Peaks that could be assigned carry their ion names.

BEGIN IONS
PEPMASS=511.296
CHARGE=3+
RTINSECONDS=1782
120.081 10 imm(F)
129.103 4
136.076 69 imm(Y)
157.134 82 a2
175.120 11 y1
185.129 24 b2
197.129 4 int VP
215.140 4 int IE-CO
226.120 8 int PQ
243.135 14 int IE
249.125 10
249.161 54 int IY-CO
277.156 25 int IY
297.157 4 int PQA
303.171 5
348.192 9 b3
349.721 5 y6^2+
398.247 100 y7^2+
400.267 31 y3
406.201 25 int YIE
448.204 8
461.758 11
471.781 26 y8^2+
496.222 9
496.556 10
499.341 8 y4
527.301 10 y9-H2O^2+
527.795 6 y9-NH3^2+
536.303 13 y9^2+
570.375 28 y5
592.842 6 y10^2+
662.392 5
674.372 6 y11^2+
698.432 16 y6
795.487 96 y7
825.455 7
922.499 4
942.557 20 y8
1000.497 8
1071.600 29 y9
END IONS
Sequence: AIYIEFPQAVPKR (prob. 99%)
Molecular formula: C73H114N18O18 | Calculated mass: 1530.8558 Da | Matched intensity: 90% | Backbone bonds with an ion: 10 of 12 | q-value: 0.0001 | Precursor neutral mass: 1530.866 Da

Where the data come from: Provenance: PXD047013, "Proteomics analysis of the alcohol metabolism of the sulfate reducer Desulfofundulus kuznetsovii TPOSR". Sample source (organism): Desulfofundulus sp. TPOSR. The sample: strain: TPOSR (DSM 110707); genome: GCF_011393055.1; material: cells; treatment: lactate (20 mM) as electron donor; time: mid-exponential phase. Protease: trypsin. The mass spectrometer used was Orbitrap Exploris 480, with HCD as the fragmentation method.